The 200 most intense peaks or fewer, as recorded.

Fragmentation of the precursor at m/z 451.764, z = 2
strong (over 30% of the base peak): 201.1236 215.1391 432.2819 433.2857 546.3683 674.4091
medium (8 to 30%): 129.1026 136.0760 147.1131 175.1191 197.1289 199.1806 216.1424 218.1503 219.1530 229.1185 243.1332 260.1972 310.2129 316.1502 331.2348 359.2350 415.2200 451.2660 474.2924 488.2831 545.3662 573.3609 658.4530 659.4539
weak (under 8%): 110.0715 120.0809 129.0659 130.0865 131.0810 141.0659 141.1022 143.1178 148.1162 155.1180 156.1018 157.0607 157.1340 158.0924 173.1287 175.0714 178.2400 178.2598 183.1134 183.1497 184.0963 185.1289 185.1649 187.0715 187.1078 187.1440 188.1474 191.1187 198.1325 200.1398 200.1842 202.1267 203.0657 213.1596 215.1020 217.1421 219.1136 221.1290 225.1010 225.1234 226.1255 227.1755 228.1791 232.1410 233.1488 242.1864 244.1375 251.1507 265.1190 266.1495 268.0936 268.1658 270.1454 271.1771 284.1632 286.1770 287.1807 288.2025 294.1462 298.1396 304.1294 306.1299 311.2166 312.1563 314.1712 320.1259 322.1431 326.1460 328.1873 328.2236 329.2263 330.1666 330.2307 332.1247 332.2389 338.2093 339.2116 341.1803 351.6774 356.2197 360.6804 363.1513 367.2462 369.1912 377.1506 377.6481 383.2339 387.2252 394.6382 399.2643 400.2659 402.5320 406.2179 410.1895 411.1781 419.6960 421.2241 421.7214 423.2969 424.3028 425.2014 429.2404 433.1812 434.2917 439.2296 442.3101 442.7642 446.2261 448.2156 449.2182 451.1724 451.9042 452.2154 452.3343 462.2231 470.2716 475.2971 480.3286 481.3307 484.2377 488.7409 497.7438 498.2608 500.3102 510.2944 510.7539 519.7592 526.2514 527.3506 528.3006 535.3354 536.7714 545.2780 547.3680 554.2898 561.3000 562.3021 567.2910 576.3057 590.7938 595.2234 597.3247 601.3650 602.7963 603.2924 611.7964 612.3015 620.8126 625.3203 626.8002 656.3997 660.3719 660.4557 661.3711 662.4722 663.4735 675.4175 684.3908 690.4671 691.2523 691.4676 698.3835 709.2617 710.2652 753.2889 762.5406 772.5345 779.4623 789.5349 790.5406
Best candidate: DLTVDVLK
Estimated probability: 0.99
Elemental formula: C40H71N9O14; Calculated monoisotopic mass: 901.5120 Da; Matched intensity: 27%; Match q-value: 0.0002; Source protein: Putative sulfite reductase-associated electron transfer protein DsrK (Moth_1606, Q2RI27); Position in protein: 145-152; Taxon: Moorella thermoacetica; Observed mass: 901.513 Da
Assigned peaks: 129.1026: y1-H2O, 130.0865: y1-NH3, 147.1131: y1, 148.1162: y1 isotope, 201.1236: a2, 202.1267: a2 isotope, 229.1185: b2, 242.1864: y2-H2O, 260.1972: y2, 298.1396: int. TVD-H2O, 312.1563: b3-H2O, 314.1712: int. VDV, 316.1502: int. TVD, 328.1873: int. DVL, 330.1666: b3, 415.2200: int. TVDV, 474.2924: y4, 475.2971: y4 isotope, 526.2514: b5-H2O, 573.3609: y5, 625.3203: b6-H2O, 656.3997: y6-H2O, 674.4091: y6, 675.4175: y6 isotope
Likely also present: RPLIPLVISEGR, charge 3, m/z 450.61; its peaks: 175.1191: y1, 232.1410: y2, 367.2462: b3, 448.2156: y4, 480.3286: b4, 561.3000: y5, 660.3719: y6, 690.4671: b6, 789.5349: b7

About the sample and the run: Biological source: Moorella thermoacetica ATCC 39073. Protein digestion was performed with trypsin. For these measurements the instrument was Orbitrap Fusion Lumos and fragmentation was done by HCD.